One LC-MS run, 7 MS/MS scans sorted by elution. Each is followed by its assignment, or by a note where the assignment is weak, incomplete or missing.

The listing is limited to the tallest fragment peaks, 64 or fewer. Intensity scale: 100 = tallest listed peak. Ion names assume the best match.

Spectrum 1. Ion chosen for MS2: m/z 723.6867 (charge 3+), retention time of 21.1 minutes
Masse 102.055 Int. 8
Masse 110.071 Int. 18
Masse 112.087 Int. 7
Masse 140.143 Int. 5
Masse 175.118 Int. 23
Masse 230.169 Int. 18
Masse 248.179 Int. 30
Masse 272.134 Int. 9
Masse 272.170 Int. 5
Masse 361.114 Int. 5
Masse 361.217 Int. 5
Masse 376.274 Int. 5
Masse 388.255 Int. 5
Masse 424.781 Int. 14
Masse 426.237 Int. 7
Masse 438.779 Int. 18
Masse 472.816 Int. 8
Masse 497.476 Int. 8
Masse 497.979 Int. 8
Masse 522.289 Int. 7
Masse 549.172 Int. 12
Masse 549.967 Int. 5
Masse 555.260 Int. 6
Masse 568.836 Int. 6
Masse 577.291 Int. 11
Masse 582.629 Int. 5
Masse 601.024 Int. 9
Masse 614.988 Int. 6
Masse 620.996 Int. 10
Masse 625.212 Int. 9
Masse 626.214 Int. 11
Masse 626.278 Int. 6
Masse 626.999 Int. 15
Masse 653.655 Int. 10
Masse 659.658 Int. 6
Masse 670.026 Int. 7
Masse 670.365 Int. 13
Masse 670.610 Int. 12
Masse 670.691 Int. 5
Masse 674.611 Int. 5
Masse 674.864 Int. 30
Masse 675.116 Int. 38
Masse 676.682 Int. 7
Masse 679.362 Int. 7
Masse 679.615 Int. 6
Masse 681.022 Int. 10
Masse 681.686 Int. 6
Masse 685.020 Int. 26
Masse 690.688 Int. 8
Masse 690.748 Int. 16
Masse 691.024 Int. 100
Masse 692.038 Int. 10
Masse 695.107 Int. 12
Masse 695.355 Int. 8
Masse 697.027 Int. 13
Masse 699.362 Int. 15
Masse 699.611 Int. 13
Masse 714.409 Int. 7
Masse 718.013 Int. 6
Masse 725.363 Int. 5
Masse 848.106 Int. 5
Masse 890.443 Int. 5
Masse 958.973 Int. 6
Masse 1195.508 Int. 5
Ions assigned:
immonium E	102.055
immonium R-NH3	112.087
y1+	175.118
tag ion	230.169
y3+	361.217
b3++	388.255
b4++	438.779
b6++	568.836
y5+	577.291
precursor-H3PO4+++	691.024
precursor-NH3+++	718.013
y11-H3PO4+	1195.508
Best match: [TMT6plex]-K[TMT6plex]TSTPYSS[Phospho]SDSESVR
Match confidence: doubtful, 35%
Other possibilities: [TMT6plex]-K[TMT6plex]TSTPYS[Phospho]SSDSESVR, doubtful, 25%; [TMT6plex]-K[TMT6plex]TSTPYSSS[Phospho]DSESVR, doubtful, 25%
The site of the modification is ambiguous.
Source protein: Protein Wiz isoform X1 (wiza, I3ITC3)
Neutral mass: 2168.038 Da

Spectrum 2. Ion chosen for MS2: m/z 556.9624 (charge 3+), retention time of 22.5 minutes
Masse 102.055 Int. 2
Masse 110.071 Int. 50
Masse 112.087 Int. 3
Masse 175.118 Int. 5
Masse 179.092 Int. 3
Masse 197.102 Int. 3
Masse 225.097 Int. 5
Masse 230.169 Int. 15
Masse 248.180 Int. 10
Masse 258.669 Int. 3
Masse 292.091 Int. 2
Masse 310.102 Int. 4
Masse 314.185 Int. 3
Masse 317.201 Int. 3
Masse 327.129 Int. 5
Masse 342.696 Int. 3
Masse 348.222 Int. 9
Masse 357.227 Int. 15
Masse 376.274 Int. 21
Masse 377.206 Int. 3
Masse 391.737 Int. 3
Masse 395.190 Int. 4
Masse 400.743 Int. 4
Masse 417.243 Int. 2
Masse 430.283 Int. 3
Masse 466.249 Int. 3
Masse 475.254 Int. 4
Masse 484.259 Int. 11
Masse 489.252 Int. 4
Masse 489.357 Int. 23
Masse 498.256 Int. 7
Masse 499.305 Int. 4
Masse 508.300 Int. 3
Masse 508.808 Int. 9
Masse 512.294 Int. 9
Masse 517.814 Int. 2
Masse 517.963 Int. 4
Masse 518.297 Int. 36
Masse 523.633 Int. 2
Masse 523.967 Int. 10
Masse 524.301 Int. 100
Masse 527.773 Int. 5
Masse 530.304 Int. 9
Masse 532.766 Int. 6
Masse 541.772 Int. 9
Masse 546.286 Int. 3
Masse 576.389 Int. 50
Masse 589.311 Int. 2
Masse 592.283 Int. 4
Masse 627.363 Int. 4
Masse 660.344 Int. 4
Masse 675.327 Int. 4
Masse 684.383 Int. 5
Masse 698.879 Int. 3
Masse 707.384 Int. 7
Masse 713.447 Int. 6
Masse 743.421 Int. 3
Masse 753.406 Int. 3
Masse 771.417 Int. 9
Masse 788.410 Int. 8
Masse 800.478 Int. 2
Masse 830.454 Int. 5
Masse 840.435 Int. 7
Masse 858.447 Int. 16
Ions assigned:
immonium H	110.071
SH-CO internal	197.102
SH internal	225.097
tag ion	230.169
b1+	317.201
y4-H2O++	348.222
y4++	357.227
y1+	376.274
y5-H2O++	391.737
y5++	400.743
b2+	430.283
y2+	489.357
b8-H3PO4++	498.256
b3-H3PO4+	499.305
precursor-H3PO4+++	524.301
b9-H3PO4++	541.772
y3+	576.389
b4-H3PO4+	627.363
b5-H3PO4+	684.383
y4+	713.447
b6-H3PO4+	771.417
y5+	800.478
b7-H3PO4+	858.447
Best match: [TMT6plex]-SIS[Phospho]QGSSHSLK[TMT6plex]
Match confidence: confident, 98%
Other possibilities: n/a
Explained intensity: 62%
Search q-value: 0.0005
Source protein: Protein PRRC2C (prrc2c, A0ACD6B7S9)
Neutral mass: 1667.865 Da

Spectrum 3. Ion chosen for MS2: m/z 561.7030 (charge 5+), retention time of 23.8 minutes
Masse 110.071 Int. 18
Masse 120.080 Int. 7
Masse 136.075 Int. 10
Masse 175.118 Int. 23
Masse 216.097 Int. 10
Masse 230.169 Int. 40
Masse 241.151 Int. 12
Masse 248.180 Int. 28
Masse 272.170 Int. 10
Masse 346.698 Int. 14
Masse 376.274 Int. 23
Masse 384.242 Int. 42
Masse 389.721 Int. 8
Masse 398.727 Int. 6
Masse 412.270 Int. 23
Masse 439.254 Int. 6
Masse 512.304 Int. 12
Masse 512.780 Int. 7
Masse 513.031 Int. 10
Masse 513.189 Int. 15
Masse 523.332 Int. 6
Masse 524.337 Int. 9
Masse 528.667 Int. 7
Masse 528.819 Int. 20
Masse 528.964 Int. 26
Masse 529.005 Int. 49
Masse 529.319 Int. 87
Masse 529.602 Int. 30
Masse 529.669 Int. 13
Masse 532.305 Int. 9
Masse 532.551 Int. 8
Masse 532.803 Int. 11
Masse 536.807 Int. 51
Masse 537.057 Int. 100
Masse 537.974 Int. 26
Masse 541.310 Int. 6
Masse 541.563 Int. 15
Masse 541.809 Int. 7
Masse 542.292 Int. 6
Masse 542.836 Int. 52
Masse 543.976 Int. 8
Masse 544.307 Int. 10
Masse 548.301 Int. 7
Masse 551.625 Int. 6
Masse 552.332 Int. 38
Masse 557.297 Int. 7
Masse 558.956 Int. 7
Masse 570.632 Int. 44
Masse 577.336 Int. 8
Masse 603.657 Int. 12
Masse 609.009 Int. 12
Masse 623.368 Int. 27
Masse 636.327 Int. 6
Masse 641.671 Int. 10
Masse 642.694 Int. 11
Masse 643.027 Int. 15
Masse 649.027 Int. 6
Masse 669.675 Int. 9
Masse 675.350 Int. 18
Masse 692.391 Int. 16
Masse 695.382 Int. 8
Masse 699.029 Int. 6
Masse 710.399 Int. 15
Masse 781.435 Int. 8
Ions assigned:
y1+	175.118
GAS internal	216.097
tag ion	230.169
y2+	272.170
b2+	384.242
a4+	524.337
y8++	542.836
y13+++	551.625
b4+	552.332
y14+++	570.632
y15+++	603.657
b5+	623.368
y16+++	641.671
y17+++	675.350
b6-H2O+	692.391
y10-H2O++	695.382
y18+++	699.029
b6+	710.399
b7+	781.435
Best match: [TMT6plex]-PGPAASATNVGASSRS[Phospho]PSK[TMT6plex]TVAPR
Match confidence: tentative, 60%
Other possibilities: [TMT6plex]-PGPAASATNVGASS[Phospho]RSPSK[TMT6plex]TVAPR, doubtful, 10%; [TMT6plex]-PGPAASATNVGAS[Phospho]SRSPSK[TMT6plex]TVAPR, doubtful, 10%; [TMT6plex]-PGPAASAT[Phospho]NVGASSRSPSK[TMT6plex]TVAPR, doubtful, 5%
The site of the modification is ambiguous.
Source protein: Protein transport protein Sec61 subunit beta (sec61b, Q6DGH3)
Neutral mass: 2803.479 Da

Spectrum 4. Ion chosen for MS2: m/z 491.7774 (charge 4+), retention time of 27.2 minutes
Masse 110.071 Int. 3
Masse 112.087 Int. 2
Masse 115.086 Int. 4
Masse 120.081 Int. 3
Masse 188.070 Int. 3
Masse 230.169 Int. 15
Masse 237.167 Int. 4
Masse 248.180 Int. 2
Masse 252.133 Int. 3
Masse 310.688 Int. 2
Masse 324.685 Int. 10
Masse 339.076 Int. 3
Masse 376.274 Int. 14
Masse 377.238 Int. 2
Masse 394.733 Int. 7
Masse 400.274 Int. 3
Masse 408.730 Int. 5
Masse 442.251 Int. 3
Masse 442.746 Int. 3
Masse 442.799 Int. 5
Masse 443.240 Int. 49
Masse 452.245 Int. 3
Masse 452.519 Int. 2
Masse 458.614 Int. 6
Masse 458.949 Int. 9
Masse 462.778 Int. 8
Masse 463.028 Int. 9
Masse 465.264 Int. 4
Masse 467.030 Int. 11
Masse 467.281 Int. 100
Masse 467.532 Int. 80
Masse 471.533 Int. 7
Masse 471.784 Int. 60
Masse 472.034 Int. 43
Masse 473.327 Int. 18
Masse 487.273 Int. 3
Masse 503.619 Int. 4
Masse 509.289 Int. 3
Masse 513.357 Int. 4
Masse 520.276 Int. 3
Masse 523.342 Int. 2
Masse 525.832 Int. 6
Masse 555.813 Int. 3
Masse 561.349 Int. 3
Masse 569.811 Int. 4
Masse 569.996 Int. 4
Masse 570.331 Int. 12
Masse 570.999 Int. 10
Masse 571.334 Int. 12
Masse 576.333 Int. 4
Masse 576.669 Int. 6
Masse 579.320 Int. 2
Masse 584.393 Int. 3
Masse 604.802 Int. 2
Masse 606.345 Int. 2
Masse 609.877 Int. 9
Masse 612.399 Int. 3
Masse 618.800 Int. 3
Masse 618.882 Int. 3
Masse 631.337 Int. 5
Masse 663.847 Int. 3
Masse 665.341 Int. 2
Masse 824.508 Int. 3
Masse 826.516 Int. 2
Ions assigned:
immonium R-NH3	112.087
immonium F	120.081
tag ion	230.169
y2++	237.167
b3++	324.685
y1+	376.274
b1+	377.238
b5++	408.730
y6++	442.799
b6-H3PO4++	443.240
precursor-H3PO4++++	467.281
precursor-H3PO4++++ 13C	467.532
y2+	473.327
precursor-H2O++++	487.273
b8-H3PO4++	520.276
y8-H3PO4++	525.832
y9-H3PO4++	561.349
b9-H3PO4++	569.811
y10-H3PO4++	609.877
y3-NH3+	612.399
b9++	618.800
b3-NH3+	631.337
Best match: [TMT6plex]-FDRPAS[Phospho]PGVVRPK[TMT6plex]
Match confidence: confident, 99%
Other possibilities: n/a
Explained intensity: 55%
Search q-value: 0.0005
Source protein: Phosphatidylinositol 4-phosphate 3-kinase C2 domain-containing subunit alpha (pik3c2a, A0AC58HWU1)
Neutral mass: 1963.080 Da

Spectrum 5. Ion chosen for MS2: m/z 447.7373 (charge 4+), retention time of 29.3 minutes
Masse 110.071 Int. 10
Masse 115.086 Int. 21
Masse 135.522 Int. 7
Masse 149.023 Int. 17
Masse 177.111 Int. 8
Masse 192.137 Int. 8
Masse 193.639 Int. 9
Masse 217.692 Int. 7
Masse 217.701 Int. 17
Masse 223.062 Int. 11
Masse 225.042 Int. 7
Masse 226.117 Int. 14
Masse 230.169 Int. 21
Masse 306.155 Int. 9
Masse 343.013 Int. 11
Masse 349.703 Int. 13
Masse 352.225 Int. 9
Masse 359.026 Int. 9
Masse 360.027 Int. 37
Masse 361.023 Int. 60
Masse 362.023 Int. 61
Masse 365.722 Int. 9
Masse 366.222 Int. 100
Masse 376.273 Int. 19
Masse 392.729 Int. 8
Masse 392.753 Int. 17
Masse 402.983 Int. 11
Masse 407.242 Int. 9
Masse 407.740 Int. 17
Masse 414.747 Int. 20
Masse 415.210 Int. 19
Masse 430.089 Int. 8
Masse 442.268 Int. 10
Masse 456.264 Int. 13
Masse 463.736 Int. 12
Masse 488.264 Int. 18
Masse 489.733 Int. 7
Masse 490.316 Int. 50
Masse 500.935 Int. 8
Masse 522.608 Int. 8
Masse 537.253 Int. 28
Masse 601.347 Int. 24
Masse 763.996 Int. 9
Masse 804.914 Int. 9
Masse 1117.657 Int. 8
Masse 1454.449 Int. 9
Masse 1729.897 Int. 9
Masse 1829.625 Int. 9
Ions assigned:
b1++	193.639
tag ion	230.169
y5-NH3++	349.703
b4-H3PO4++	366.222
y1+	376.273
b5-H3PO4++	414.747
b4++	415.210
b5++	463.736
b6-H3PO4++	488.264
y3+	490.316
b6++	537.253
y4-NH3+	601.347
Best match: [TMT6plex]-RYS[Phospho]LPM[Oxidation]PQGGK[TMT6plex]
Match confidence: confident, 99%
Other possibilities: n/a
Explained intensity: 40%
Source protein: RNA-binding protein NOB1 (nob1, I3ISV3)
Neutral mass: 1786.920 Da

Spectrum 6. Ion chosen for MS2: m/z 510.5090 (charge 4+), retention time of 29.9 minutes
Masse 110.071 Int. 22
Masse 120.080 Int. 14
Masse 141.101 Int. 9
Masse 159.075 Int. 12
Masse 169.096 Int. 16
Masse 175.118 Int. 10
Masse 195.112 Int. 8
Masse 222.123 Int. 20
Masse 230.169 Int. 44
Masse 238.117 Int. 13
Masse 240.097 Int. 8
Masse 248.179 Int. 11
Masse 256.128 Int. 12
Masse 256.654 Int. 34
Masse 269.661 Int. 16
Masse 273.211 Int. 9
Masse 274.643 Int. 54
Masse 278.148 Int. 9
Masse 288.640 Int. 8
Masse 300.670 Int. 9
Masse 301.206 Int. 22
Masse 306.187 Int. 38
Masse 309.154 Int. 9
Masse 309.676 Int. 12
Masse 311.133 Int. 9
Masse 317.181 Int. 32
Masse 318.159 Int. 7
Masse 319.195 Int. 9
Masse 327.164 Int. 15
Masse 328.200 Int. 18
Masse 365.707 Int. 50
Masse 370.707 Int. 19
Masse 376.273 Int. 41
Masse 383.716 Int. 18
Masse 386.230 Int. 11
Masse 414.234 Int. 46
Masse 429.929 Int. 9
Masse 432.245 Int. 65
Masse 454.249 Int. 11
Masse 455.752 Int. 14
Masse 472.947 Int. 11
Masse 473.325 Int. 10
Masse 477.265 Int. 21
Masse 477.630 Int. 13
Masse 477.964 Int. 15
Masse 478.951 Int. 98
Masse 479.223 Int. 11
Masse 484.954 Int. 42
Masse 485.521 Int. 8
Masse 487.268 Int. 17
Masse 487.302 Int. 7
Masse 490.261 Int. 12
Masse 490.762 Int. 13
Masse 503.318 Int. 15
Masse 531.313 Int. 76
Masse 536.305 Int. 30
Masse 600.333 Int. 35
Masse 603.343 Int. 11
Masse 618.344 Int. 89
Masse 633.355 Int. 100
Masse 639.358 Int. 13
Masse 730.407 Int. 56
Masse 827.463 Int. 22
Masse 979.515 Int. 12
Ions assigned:
PA-CO internal	141.101
AS internal	159.075
PA internal	169.096
PP internal	195.112
tag ion	230.169
SPA-H2O internal	238.117
SPA internal	256.128
a1+	273.211
b1+	301.206
y3++	317.181
PASA internal	327.164
y4++	365.707
y1+	376.273
y5++	414.234
b2+	432.245
y6-H3PO4++	455.752
a3+	503.318
b3+	531.313
y2+	536.305
b4-H2O+	600.333
b4+	618.344
y3+	633.355
y4+	730.407
y5+	827.463
Best match: [TMT6plex]-AMVSPASAST[Phospho]PPPC[Carbamidomethyl]K[TMT6plex]
Match confidence: tentative, 55%
Other possibilities: [TMT6plex]-AMVSPAS[Phospho]ASTPPPC[Carbamidomethyl]K[TMT6plex], doubtful, 30%; [TMT6plex]-AMVSPASAS[Phospho]TPPPC[Carbamidomethyl]K[TMT6plex], doubtful, 10%
The site of the modification is ambiguous.
Source protein: Eukaryotic translation initiation factor 4 gamma 1a isoform X1 (eif4g1a, A0A8M3B020)
Neutral mass: 2038.007 Da

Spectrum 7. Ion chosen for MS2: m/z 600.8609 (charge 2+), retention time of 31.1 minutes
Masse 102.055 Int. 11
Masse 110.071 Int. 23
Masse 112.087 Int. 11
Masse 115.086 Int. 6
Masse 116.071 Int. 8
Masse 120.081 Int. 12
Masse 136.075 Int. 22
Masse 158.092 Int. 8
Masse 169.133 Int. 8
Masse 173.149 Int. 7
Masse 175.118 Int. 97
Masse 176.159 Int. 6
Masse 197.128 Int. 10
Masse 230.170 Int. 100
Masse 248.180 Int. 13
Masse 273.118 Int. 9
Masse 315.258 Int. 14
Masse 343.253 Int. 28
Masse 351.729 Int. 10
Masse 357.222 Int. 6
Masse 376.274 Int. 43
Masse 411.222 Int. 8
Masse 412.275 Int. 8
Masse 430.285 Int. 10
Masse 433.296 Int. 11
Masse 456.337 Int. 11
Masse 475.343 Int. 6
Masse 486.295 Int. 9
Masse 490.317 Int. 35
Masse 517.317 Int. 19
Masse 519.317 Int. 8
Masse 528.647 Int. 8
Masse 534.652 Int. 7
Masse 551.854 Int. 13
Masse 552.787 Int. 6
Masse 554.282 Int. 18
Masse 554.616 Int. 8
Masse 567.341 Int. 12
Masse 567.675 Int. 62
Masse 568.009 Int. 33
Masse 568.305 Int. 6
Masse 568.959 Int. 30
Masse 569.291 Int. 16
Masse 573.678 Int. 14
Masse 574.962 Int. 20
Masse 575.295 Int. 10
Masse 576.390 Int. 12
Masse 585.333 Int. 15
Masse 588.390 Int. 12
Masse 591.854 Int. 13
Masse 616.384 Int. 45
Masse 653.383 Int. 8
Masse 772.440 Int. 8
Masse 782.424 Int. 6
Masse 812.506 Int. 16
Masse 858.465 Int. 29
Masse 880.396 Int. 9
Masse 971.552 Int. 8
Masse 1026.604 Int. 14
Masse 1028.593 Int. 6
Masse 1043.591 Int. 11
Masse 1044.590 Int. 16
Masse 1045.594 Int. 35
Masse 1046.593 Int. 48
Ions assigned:
immonium R-NH3	112.087
y1-NH3+	158.092
y1+	175.118
tag ion	230.170
y2-NH3+	273.118
a1+	315.258
b1+	343.253
PVVD internal	411.222
b2-H2O+	412.275
b2+	430.285
b3+	517.317
y5-NH3+	568.305
y5+	585.333
a4+	588.390
precursor-H2O++	591.854
b4+	616.384
b6+	812.506
y8+	858.465
b8+	1026.604
Best match: [TMT6plex]-LSSVPVVDR
Match confidence: confident, 99%
Other possibilities: n/a
Explained intensity: 40%
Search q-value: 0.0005
Source protein: Spliceosome-associated protein CWC27 homolog (cwc27, Q7ZW86)
Neutral mass: 1199.707 Da

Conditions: The origin of the sample is Danio rerio. Sample details: material: liver; extract: IMAC phosphopeptide enrichment; tmt mix: wild type and elovl6 knockout livers. Protease for the digest: trypsin. Run on Q Exactive Plus, fragmented with HCD.